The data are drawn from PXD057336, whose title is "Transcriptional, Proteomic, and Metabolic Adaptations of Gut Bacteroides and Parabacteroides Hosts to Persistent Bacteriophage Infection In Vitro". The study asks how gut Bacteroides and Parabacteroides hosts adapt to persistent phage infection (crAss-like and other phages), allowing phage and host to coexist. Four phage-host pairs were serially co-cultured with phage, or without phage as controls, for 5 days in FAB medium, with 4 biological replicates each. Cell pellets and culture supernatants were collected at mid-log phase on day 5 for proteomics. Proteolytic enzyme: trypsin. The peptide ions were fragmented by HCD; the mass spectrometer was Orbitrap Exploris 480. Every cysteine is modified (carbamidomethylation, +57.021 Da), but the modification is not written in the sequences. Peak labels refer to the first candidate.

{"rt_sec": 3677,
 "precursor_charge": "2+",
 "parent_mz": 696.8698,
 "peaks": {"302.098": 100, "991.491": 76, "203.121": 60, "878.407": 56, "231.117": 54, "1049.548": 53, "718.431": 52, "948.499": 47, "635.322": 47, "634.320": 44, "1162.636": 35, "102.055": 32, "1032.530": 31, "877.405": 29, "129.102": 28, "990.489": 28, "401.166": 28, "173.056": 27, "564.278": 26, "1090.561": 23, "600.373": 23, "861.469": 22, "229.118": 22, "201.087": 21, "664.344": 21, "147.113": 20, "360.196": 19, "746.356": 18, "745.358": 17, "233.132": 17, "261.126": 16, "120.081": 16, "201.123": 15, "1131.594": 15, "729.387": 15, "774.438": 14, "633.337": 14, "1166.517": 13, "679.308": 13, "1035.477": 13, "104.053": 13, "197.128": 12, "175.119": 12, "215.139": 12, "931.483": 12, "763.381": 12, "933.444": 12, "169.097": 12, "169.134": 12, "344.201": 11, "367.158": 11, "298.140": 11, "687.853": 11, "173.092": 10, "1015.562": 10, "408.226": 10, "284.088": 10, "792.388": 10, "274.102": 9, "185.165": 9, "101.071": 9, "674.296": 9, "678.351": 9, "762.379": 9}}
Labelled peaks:
| m/z | ion |
|---|---|
| 104.053 | immonium M |
| 129.102 | y1-H2O |
| 147.113 | y1 |
| 203.121 | a2 |
| 231.117 | b2 |
| 344.201 | b3 |
| 600.373 | y6 |
| 774.438 | y8 |
| 861.469 | y9 |
| 931.483 | y10-NH3 |
| 948.499 | y10 |
| 1032.530 | y11-NH3 |
| 1049.548 | y11 |
| 1162.636 | y12 |
Suggested sequence: MVLTSSSSPGVSLK - 0.90
Modifications: none
Elemental formula: C59H105N15O21S
Monoisotopic mass: 1391.7330 Da
Error: -5.7 ppm
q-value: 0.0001
Order taken from the database: M1-V2, P9-L13
Probably co-isolated: DGEVLDQPENFK, 2+, precursor 695.82. Ions: b2 173.056, b3 302.098, b4 401.166, y3 408.226, y5 634.320, y6 762.379, y7 877.405, y8 990.489